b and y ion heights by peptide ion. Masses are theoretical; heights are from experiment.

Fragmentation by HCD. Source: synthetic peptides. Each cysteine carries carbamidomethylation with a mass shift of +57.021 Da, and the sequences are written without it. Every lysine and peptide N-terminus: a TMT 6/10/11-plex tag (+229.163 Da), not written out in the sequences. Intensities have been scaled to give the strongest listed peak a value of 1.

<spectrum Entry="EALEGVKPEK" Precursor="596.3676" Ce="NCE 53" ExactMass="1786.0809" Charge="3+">
<MZ>359.21 376.28 430.25 505.32 543.33 558.36 593.37 602.37 672.38 729.40 828.47</MZ>
<RelativeIntensity>1.000 0.490 0.800 0.110 0.350 0.010 0.020 0.490 0.270 0.380 0.080</RelativeIntensity>
<ion>"b1" "y1" "b2" "y2" "b3" "y6^2" "b7^2" "y3" "b4" "b5" "b6"</ion>
</spectrum>

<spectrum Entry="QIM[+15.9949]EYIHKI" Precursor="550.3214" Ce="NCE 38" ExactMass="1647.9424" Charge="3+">
<MZ>132.10 313.71 358.23 370.26 451.79 471.31 489.36 516.31 580.80 618.35 626.42 646.37 739.50 747.39 902.57 910.45 1023.54 1031.61</MZ>
<RelativeIntensity>0.060 0.730 0.260 0.060 0.050 0.370 1.000 0.010 0.030 0.160 0.900 0.010 0.140 0.390 0.040 0.200 0.080 0.020</RelativeIntensity>
<ion>"y1" "y3^2" "b1" "y4^2" "y5^2" "b2" "y2" "y6^2" "b7^2" "b3" "y3" "y8^2" "y4" "b4" "y5" "b5" "b6" "y6"</ion>
</spectrum>

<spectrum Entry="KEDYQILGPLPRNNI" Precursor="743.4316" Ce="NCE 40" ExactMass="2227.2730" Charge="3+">
<MZ>294.22 358.74 416.25 497.30 497.78 561.81 587.43 613.34 617.87 618.36 674.90 703.41 726.43 823.48 831.50 880.50 993.58 994.56 1106.67 1122.62 1234.73 1235.70 1397.79</MZ>
<RelativeIntensity>0.030 0.060 0.890 0.040 0.200 1.000 0.030 0.180 0.040 0.260 0.090 0.140 0.020 0.120 0.090 0.360 0.230 0.120 0.070 0.070 0.020 0.020 0.040</RelativeIntensity>
<ion>"b1^2" "b2^2" "b3^2" "y9^2" "b4^2" "b5^2" "b1" "y5" "y11^2" "b6^2" "b7^2" "b8^2" "y6" "y7" "b3" "y8" "y9" "b4" "y10" "b5" "y11" "b6" "y12"</ion>
</spectrum>

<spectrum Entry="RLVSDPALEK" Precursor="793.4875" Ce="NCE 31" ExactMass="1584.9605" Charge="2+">
<MZ>376.28 386.27 505.32 598.42 618.40 786.49 800.48 988.55 1081.66 1087.62 1200.70 1210.70</MZ>
<RelativeIntensity>0.130 0.050 0.040 0.010 0.020 0.940 1.000 0.010 0.020 0.010 0.040 0.050</RelativeIntensity>
<ion>"y1" "b1" "y2" "b3" "y3" "y5" "b5" "y7" "b8" "y8" "y9" "b9"</ion>
</spectrum>

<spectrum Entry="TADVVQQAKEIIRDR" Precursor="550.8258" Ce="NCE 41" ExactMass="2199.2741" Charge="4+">
<MZ>175.12 290.15 331.22 336.71 402.26 453.28 495.96 517.28 528.98 559.33 562.01 579.86 615.38 616.35 624.03 637.72 672.42 676.06 679.41 700.42 715.42 743.44 764.94 792.97 842.51 843.48 900.02 935.54</MZ>
<RelativeIntensity>0.370 0.040 0.050 0.080 0.070 0.010 0.030 1.000 0.030 0.010 0.060 0.020 0.050 0.540 0.020 0.010 0.020 0.070 0.050 0.010 0.180 0.080 0.040 0.040 0.010 0.040 0.020 0.050</RelativeIntensity>
<ion>"y1" "y2" "b1" "y5^2" "b2" "y9^3" "y10^3" "b3" "y11^3" "y4" "y12^3" "y7^2" "y8^2" "b4" "y14^3" "b13^3" "y5" "b14^3" "y9^2" "b9^2" "b5" "y10^2" "b10^2" "y11^2" "y12^2" "b6" "y13^2" "y14^2"</ion>
</spectrum>

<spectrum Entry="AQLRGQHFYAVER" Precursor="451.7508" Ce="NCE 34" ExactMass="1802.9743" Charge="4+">
<MZ>175.12 301.21 304.16 340.87 349.73 378.24 389.89 403.23 429.27 442.27 444.25 467.92 474.27 510.80 584.33 637.33 665.86 701.38 784.40 883.53</MZ>
<RelativeIntensity>0.140 0.010 0.040 0.090 0.030 0.040 0.040 0.120 0.030 0.410 0.020 0.020 0.460 1.000 0.110 0.350 0.020 0.020 0.060 0.030</RelativeIntensity>
<ion>"y1" "b1" "y2" "b7^3" "b4^2" "b5^2" "b8^3" "y3" "b2" "b6^2" "b9^3" "b10^3" "y4" "b7^2" "b8^2" "y5" "b9^2" "b10^2" "y6" "b6"</ion>
</spectrum>

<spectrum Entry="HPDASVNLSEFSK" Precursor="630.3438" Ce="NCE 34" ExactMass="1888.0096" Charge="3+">
<MZ>232.16 290.16 305.69 325.68 367.23 369.19 376.28 418.73 463.31 475.75 532.29 575.81 579.31 610.38 640.33 650.35 737.38 739.42 826.45 836.45 939.53 950.49 1053.58 1063.57 1150.61 1279.65</MZ>
<RelativeIntensity>0.010 0.100 0.040 0.210 0.340 0.450 0.340 0.160 0.820 1.000 0.300 0.040 0.130 0.790 0.020 0.120 0.260 0.420 0.650 0.240 0.100 0.250 0.070 0.040 0.010 0.020</RelativeIntensity>
<ion>"y2^2" "b3^2" "y3^2" "b4^2" "b1" "b5^2" "y1" "b6^2" "y2" "b7^2" "b8^2" "b9^2" "b3" "y3" "b10^2" "b4" "b5" "y4" "y5" "b6" "y6" "b7" "y7" "b8" "b9" "b10"</ion>
</spectrum>